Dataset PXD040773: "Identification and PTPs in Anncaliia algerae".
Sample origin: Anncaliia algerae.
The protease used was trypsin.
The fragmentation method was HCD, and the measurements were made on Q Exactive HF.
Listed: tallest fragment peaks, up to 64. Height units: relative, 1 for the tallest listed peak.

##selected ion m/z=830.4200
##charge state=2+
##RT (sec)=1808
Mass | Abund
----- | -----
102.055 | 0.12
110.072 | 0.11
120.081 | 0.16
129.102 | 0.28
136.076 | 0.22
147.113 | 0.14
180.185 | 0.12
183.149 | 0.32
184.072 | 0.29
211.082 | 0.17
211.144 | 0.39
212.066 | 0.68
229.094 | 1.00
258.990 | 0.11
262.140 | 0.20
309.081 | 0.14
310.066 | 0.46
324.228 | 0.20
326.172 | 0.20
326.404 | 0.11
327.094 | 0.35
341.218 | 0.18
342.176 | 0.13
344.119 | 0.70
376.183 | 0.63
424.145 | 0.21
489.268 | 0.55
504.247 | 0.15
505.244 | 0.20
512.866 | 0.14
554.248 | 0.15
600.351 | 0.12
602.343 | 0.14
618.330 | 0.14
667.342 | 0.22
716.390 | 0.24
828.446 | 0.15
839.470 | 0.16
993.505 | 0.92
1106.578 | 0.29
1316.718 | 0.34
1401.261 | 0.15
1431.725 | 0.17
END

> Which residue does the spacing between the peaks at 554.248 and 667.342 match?
A gap of 113.094 fits leucine or isoleucine (L/I), residue mass 113.084.

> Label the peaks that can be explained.
147.113 [y1] | 262.140 [y2] | 376.183 [y3] | 489.268 [y4] | 602.343 [y5] | 716.390 [y6] | 993.505 [y8] | 1106.578 [y9] | 1316.718 [y11] | 1431.725 [y12] | 229.094 [b2] | 344.119 [b3] | 554.248 [b5] | 667.342 [b6] | 129.102 [y1-H2O] | 211.082 [b2-H2O] | 212.066 [b2-NH3] | 327.094 [b3-NH3] | 424.145 [b4-NH3] | 183.149 [internal PL-CO] | 211.144 [internal PL] | 324.228 [internal PLL] | 326.172 [internal DPL] | 341.218 [internal NII] | 342.176 [internal NNI] | 136.076 [Y immonium]

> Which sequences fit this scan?
NNDPLLYNNIINDK
Reliability: confident

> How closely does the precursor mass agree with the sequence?
Computed m/z 830.4205, giving -0.6 ppm error.

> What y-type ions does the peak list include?
y1, y2, y3, y4, y5, y6, y8, y9, y11 and y12.

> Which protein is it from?
40S ribosomal protein S8 (H312_01716, A0A059F1A0), residues 120 to 133.